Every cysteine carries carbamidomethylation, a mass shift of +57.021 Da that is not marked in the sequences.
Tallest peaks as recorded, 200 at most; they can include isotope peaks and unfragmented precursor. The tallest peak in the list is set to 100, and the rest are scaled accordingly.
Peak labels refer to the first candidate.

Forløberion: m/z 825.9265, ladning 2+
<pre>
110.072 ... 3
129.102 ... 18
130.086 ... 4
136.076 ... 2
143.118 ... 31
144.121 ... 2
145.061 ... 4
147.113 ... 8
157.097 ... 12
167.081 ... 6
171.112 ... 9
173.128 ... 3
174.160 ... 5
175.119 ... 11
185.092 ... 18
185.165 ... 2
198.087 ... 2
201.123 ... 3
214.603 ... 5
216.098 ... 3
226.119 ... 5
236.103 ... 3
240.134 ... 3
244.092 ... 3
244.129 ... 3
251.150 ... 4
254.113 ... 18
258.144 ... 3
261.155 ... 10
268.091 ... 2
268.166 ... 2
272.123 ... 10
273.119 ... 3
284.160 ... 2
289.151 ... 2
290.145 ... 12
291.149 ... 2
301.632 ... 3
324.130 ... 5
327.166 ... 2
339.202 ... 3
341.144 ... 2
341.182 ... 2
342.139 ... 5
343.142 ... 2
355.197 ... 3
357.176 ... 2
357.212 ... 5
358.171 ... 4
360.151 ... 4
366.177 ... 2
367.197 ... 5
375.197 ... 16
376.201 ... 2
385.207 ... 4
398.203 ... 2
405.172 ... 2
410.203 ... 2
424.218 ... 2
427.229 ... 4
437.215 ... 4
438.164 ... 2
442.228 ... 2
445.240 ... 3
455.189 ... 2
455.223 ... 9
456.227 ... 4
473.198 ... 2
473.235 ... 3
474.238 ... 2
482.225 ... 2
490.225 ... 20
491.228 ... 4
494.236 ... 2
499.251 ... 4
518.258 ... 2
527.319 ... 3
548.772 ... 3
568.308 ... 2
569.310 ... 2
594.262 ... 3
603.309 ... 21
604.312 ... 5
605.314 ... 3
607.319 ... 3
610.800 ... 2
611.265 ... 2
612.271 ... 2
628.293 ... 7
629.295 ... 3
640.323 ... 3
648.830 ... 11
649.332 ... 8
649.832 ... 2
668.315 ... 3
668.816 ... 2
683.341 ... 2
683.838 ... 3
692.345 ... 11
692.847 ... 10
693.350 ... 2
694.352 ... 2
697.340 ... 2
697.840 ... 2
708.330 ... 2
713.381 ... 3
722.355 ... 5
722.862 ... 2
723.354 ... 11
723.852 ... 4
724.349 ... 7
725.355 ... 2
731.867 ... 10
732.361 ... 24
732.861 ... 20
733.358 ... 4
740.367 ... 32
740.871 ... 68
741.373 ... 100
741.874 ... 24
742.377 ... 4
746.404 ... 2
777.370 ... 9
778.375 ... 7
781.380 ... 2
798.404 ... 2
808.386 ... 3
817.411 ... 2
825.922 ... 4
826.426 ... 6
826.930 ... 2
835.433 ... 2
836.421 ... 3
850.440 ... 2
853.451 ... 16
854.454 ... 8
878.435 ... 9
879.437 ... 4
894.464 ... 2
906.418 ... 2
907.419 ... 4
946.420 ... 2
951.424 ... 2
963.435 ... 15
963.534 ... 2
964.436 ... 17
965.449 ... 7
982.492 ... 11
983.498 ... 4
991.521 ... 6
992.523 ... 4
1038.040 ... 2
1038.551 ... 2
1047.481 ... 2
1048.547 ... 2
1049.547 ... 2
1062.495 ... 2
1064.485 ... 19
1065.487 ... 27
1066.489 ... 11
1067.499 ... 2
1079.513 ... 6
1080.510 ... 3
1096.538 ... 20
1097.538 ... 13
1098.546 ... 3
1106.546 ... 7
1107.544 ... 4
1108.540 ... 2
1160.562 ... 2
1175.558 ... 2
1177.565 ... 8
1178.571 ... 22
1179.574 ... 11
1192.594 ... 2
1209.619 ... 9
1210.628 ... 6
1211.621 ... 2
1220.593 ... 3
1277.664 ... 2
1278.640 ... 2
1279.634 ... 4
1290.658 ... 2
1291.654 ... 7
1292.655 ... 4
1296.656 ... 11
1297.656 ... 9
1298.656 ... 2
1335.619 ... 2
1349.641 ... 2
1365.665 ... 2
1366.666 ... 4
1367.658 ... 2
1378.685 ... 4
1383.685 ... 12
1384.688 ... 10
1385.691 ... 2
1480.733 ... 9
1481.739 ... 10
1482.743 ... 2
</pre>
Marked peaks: 147.113 is y1, 261.155 is y2, 375.197 is y3, 490.225 is y4, 603.309 is y5, 740.367 is y6, 853.451 is y7, 427.229 is y7(2+), 982.492 is y8, 1096.538 is y9, 548.772 is y9(2+), 1209.619 is y10, 1296.656 is y11, 648.830 is y11(2+), 1383.685 is y12, 692.345 is y12(2+), 1480.733 is y13, 740.871 is y13(2+), 171.112 is b2, 268.166 is b3, 355.197 is b4, 442.228 is b5, 798.404 is b8, 1048.547 is b10, 129.102 is y1-H2O, 130.086 is y1-NH3, 244.129 is y2-NH3, 358.171 is y3-NH3, 473.198 is y4-NH3, 722.355 is y6-H2O, 835.433 is y7-H2O, 836.421 is y7-NH3, 1079.513 is y9-NH3, 1192.594 is y10-NH3, 1278.640 is y11-H2O, 1279.634 is y11-NH3, 1365.665 is y12-H2O, 1366.666 is y12-NH3, 683.341 is y12-H2O(2+), 683.838 is y12-NH3(2+), 731.867 is y13-H2O(2+), 732.361 is y13-NH3(2+), 424.218 is b5-H2O, 894.464 is b9-NH3, 143.118 is a2, 817.411 is p-NH3(2+), 825.922 is p(2+), 157.097 is PS-CO internal, 167.081 is PS-H2O internal, 173.128 is SL-CO internal, 185.092 is PS internal, 201.123 is SL internal, 244.092 is NE internal, 251.150 is LH internal, 254.113 is PSS-H2O internal, 272.123 is PSS internal, 357.176 is LNE internal, 366.177 is HLD internal, 385.207 is LPSS internal, 494.236 is NELH internal, 499.251 is PSSLN internal, 628.293 is PSSLNE internal, 110.072 is Imm-H, 144.121 is a2 iso1, 376.201 is y3 iso1, 491.228 is y4 iso1, 604.312 is y5 iso1, 605.314 is y5 iso2, 629.295 is PSSLNE internal iso1, 649.332 is y11(2+) iso1, 649.832 is y11(2+) iso2, 692.847 is y12(2+) iso1, 693.350 is y12(2+) iso2, 732.861 is y13-NH3(2+) iso1, 733.358 is y13-NH3(2+) iso2, 741.373 is y13(2+) iso1, 741.874 is y13(2+) iso2, 742.377 is y13(2+) iso3, 826.426 is p(2+) iso1, 826.930 is p(2+) iso2, 854.454 is y7 iso1, 983.498 is y8 iso1, 1049.547 is b10 iso1, 1080.510 is y9-NH3 iso1, 1097.538 is y9 iso1, 1098.546 is y9 iso2, 1210.628 is y10 iso1, 1211.621 is y10 iso2, 1297.656 is y11 iso1, 1298.656 is y11 iso2, 1367.658 is y12-NH3 iso1, 1384.688 is y12 iso1, 1385.691 is y12 iso2, 1481.739 is y13 iso1, 1482.743 is y13 iso2
Best match: GLPSSLNELHLDNNK
Probability correct: 99%
Monoisotopic mass: 1649.8373 Da
Error: +0.7 ppm
Bond coverage: 13 of 14
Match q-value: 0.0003
Probably mixed in: SGAGSLLTGEGTTLDDR, 2+, precursor 825.40. Ions: 145.061 is b2, 175.119 is y1, 216.098 is b3, 273.119 is b4, 290.145 is y2, 360.151 is b5, 405.172 is y3, 473.235 is b6, 518.258 is y4, 777.370 is y7, 906.418 is y8, 963.435 is y9, 1064.485 is y10, 1177.565 is y11, 1290.658 is y12

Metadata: The sample material stems from Xenopus laevis. Cleavage enzyme: trypsin. Tandem mass spectra were obtained on Q Exactive HF-X by means of HCD fragmentation.